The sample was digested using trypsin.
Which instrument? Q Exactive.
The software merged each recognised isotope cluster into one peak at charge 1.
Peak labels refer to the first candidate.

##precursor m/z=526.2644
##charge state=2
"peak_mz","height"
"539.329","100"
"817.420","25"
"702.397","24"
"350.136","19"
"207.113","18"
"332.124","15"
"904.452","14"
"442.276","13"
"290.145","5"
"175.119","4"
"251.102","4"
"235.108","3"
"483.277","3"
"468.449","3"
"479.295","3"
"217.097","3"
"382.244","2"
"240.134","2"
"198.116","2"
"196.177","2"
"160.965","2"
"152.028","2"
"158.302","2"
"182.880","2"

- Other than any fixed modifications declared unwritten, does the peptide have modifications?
  No modification to report.

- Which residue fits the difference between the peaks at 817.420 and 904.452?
  Taking the difference yields 87.032, in agreement with serine (S), residue mass 87.032.

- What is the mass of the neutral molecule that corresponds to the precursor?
  1050.514 Da, the result of (m/z minus 1.00728) times 2.

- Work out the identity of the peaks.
  175.119: y1 +R
442.276: y4 +PLG
539.329: y5 +P
702.397: y6 +Y
817.420: y7 +D
904.452: y8 +S
235.108: b2 +FS
350.136: b3 +D
217.097: b2-18
332.124: b3-18
207.113: a2

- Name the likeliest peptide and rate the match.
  {"FSDYPPLGR": "99%"}

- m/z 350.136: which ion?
  The ion b3 accounts for m/z 350.136: the first 3 residues (FSD), charge 1+.

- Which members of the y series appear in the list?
  y1, y4, y5, y6, y7 and y8.

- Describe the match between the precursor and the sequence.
  From the calculated m/z, 526.2640, an error of +0.8 ppm follows.

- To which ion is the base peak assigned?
  Ion: y5. m/z: 539.329. Corresponds to the last 5 residues (PPLGR), charge 1+.